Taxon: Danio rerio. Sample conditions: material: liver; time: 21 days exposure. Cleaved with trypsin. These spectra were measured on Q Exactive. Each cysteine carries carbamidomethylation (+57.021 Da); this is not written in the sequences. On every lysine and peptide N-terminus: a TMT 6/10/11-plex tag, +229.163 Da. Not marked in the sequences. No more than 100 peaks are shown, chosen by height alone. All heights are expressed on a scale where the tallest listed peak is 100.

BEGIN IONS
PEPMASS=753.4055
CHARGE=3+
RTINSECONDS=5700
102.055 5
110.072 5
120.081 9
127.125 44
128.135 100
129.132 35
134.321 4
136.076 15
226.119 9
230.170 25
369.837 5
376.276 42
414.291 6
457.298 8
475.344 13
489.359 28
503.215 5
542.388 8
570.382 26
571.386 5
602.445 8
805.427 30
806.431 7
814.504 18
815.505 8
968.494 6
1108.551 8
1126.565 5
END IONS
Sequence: ALFEDYGTVAECAIIK 90%
PTMs: only the fixed ones
Calculated mass: 2257.2070 Da
Error: -5.5 ppm
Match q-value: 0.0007
Source protein: RNA-binding motif protein 4.3 (rbm4.3, Q6NXC1)
Location: 95-110
Taxon: Danio rerio
Neutral mass: 2257.195 Da
Fragment assignments:
376.276  y1
489.359  y2
602.445  y3
414.291  b2
805.427  b5
968.494  b6
1126.565  b8
1108.551  b8-H2O
102.055  imm. E
120.081  imm. F
136.076  imm. Y
230.170  cleaved tag
127.125  tag reporter
128.135  tag reporter
129.132  tag reporter
806.431  b5 isotope